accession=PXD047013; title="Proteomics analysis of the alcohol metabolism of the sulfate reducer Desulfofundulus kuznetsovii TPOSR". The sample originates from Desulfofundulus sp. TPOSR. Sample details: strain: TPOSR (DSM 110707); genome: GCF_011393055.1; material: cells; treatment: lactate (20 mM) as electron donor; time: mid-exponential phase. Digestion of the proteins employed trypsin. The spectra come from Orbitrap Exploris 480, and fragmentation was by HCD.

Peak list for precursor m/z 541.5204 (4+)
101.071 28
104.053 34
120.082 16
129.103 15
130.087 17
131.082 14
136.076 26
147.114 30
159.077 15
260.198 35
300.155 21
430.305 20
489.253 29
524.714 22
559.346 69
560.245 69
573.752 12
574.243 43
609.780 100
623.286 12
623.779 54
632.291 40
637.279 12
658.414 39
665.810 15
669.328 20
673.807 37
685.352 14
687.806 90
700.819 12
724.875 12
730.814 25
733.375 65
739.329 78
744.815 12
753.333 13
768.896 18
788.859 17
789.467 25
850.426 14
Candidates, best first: no peptide assigned